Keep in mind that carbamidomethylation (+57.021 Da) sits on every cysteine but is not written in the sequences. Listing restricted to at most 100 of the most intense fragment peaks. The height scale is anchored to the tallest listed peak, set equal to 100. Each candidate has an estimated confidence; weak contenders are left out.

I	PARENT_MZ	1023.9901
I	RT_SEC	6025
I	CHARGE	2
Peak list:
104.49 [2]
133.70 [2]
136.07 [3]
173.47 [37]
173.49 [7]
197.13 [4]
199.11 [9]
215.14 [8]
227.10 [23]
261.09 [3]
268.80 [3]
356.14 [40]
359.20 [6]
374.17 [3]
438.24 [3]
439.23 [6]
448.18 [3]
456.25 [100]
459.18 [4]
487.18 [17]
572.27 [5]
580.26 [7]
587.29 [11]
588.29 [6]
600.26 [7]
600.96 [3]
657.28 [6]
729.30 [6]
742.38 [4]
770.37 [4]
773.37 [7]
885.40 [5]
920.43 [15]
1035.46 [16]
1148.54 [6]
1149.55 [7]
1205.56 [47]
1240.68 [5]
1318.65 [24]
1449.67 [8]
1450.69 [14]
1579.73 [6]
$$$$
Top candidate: ELPEEMLGLDFWMPPSR - 99%
Mods: none
Chemical formula: C93H139N21O27S2
Theoretical neutral mass: 2045.9591 Da
Error: +3.2 ppm
Explained intensity: 76%
Bond coverage: 10 of 16
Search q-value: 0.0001
Organism: Labeo rohita
Neutral mass: 2045.966 Da
Ions assigned: 359.20 y3+, 456.25 y4+, 587.29 y5+, 773.37 y6+, 920.43 y7+, 1035.46 y8+, 1148.54 y9+, 1205.56 y10+, 1318.65 y11+, 1449.67 y12+, 729.30 b6+, 438.24 y4-H2O+, 439.23 y4-NH3+, 580.26 b5-H2O+, 215.14 a2+, 199.11 int. PE-CO, 227.10 int. PE, 261.09 int. EM, 356.14 int. PEE, 374.17 int. EML, 487.18 int. PEEM, 600.26 int. PEEML, 657.28 int. PEEMLG, 1149.55 y9+ 13C

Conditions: Organism(s): Labeo rohita. Proteomic comparison of intestine tissue of Labeo rohita (rohu) infected with Aeromonas hydrophila versus PBS-injected controls, sampled 48 hours after challenge. Label-free discovery proteomics on four pooled samples per group, with targeted SRM validation. Conditions of this sample: material: intestine tissue; treatment: vehicle (PBS injection); time: 48 hours post infection. Digestion: trypsin. Run on Orbitrap Fusion, fragmented with HCD.